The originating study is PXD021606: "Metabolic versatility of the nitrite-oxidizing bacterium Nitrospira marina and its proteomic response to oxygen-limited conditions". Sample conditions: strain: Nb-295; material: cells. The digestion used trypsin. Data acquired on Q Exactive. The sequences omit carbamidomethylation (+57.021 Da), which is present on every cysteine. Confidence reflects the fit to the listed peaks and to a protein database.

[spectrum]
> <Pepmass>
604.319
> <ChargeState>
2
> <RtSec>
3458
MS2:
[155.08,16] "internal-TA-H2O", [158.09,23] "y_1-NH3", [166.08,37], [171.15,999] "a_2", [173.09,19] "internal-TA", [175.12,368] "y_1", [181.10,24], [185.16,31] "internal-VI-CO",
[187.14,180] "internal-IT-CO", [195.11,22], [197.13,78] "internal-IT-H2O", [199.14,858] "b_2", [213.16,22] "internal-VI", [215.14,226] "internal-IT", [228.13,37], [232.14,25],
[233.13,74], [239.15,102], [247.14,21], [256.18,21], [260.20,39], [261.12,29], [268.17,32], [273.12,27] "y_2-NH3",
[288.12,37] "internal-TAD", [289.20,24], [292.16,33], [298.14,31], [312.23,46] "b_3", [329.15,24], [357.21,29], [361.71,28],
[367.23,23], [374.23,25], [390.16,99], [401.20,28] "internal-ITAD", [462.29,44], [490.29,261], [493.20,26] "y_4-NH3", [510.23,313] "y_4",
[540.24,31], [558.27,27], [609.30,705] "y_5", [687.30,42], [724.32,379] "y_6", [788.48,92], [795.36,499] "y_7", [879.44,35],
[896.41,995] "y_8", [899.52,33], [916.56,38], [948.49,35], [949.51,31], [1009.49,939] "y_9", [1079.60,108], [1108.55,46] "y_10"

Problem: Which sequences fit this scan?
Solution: VVITADVGYDR
ID confidence: 99%
Other possibilities: none in contention